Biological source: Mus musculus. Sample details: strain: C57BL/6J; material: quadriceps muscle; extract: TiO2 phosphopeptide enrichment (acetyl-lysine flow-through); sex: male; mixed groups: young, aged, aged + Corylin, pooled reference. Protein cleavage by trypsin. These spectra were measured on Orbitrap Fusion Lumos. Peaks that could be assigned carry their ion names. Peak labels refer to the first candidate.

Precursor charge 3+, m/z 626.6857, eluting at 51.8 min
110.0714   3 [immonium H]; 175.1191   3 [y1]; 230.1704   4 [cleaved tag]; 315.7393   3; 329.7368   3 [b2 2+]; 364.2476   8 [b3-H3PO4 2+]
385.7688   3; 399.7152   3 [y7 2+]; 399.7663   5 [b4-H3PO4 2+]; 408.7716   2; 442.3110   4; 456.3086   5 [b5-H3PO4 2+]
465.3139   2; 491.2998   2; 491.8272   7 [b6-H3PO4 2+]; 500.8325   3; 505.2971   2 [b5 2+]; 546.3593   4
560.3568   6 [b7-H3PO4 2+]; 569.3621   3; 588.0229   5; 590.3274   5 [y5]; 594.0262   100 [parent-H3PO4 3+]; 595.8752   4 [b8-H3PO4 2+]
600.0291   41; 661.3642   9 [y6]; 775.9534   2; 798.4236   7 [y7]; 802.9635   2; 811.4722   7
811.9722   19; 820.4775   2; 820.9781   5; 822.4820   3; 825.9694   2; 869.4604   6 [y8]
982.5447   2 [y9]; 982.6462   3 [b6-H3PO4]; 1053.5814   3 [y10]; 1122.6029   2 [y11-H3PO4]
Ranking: {"(+229.16)-AK(+229.16)S(+79.97)ALAHALQSSR": "99%"}
Modifications: a TMT 6/10/11-plex tag on the N-terminus, a TMT 6/10/11-plex tag on K2 and phosphorylation on S3 | Backbone bonds with an ion: 8 of 12 | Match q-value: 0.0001 | Protein match: Myosin-1 (Myh1, Q5SX40) | Position in protein: 1332-1344 | Species: Mus musculus | Measured neutral mass: 1877.035 Da